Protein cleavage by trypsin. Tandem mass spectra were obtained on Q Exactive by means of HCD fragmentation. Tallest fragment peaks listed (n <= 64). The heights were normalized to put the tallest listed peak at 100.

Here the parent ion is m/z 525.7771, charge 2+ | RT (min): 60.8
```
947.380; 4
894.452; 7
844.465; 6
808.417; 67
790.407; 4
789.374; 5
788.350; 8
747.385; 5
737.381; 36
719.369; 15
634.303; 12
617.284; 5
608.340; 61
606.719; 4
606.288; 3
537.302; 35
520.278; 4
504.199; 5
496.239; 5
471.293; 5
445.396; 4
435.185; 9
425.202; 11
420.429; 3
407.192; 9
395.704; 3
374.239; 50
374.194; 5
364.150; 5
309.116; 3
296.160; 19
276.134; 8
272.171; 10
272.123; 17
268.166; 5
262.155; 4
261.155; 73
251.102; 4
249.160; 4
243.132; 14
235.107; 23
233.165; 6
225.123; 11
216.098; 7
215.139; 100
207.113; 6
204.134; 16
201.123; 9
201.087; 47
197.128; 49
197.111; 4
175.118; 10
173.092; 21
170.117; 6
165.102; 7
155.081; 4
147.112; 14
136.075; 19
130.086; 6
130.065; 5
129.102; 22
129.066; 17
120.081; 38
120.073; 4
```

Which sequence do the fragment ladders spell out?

The precursor m/z of 525.7771 at charge 2+ translates to a neutral mass of 1049.540 Da.

The y ladder begins at 19.018 (water plus a proton) and is read from the C-terminus:
y1 147.112: +128.094 = K
y2 204.134: +57.022 = G
y3 261.155: +57.021 = G
y4 374.239: +113.084 = L/I
y5 537.302: +163.063 = Y
y6 608.340: +71.038 = A
y7 737.381: +129.041 = E
y8 808.417: +71.036 = A
Beyond the last y ion, up to the whole peptide (MH+): 242.13 = a gap that could be E + L/I, or K + N

Sequence with mass gaps: {242.13}AEAYLGGK. Any L could be I.

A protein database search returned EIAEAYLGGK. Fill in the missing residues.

Gap 242.13 -> EI (242.127)
Whole peptide: calculated 1049.539 Da, measured 1049.540.

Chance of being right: 0.99
Labelled peaks: 129.102 is y(1)-H2O, 130.086 is y(1)-NH3, 136.075 is immonium Y, 147.112 is y(1), 173.092 is int(AE-CO), 201.087 is int(AE), 204.134 is y(2), 207.113 is int(AY-CO), 215.139 is a(2), 225.123 is b(2)-H2O, 235.107 is int(AY), 243.132 is b(2), 261.155 is y(3), 272.123 is int(AEA), 296.160 is b(3)-H2O, 364.150 is int(EAY), 374.239 is y(4), 395.704 is y(8)-H2O²⁺, 425.202 is b(4)-H2O, 435.185 is int(AEAY), 496.239 is b(5)-H2O, 520.278 is y(5)-NH3, 537.302 is y(5), 608.340 is y(6), 719.369 is y(7)-H2O, 737.381 is y(7), 808.417 is y(8)